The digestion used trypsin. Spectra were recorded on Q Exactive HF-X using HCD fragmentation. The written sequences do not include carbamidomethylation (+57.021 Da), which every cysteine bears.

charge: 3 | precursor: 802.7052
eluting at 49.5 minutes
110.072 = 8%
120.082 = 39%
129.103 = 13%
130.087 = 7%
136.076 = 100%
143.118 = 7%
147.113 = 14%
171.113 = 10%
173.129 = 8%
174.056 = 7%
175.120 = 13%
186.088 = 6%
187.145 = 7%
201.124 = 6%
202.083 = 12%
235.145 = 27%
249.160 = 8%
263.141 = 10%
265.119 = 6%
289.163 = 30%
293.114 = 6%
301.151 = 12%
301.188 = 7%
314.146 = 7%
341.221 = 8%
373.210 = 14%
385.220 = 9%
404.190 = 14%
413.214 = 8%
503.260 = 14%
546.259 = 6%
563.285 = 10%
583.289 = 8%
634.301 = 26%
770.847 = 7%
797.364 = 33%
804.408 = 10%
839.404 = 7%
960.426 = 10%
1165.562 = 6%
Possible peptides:
1) YVSNVVYEYTNNYYMVDNR, probable
Modified residues: none
Chemical formula: C108H152N26O35S
Calculated mass: 2405.0634 Da
Bonds covered: 9 of 18
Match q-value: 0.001
Fragment assignments: 136.076 [imm Y], 797.364 [y6], 289.163 [y2], 235.145 [a2], 634.301 [y5], 503.260 [y4], 404.190 [y3], 175.120 [y1], 301.151 [int. VSN], 202.083 [int. SN], 263.141 [b2], 563.285 [b5], 960.426 [y7], 293.114 [int. YE], 265.119 [int. YT], 546.259 [b5-17]